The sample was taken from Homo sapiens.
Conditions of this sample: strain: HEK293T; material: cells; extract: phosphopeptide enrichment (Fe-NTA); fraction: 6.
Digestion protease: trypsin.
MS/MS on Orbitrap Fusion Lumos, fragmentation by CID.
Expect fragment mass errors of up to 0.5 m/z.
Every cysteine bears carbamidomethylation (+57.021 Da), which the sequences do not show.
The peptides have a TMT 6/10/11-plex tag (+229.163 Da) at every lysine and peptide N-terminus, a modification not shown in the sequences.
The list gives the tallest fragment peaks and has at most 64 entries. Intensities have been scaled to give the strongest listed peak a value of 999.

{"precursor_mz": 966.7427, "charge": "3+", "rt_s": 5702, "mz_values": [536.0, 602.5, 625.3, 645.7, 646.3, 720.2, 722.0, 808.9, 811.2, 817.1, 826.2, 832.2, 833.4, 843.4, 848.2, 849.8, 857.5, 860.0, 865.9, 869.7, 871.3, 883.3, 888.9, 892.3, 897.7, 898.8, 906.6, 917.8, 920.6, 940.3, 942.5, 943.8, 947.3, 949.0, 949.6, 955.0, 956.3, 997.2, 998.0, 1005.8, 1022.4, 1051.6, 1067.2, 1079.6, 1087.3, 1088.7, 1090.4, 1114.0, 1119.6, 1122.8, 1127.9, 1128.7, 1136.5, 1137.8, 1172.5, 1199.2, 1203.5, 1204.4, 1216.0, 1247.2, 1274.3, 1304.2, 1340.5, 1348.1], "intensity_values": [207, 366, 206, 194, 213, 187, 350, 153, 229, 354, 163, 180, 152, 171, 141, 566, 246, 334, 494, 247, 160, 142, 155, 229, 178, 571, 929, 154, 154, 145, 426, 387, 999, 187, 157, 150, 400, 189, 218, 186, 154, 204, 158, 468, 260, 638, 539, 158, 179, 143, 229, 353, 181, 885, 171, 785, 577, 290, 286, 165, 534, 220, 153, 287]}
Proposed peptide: TQEDEEEISTS[+79.9663]PGVSEFVSDAFDA (confidence 0.70); else TQEDEEEIST[+79.9663]SPGVSEFVSDAFDA (confidence 0.10)
Same sequence; the site is what is uncertain.
Measured neutral mass: 2897.206 Da
What each peak is for the leading candidate:
625.3  y6
871.3  y8
1087.3  y10
1340.5  y13
832.2  b5
1090.4  b7
1203.5  b8
906.6  b14++
1137.8  b18++
1274.3  b21++
1128.7  b18-H2O++
1204.4  b8 M+1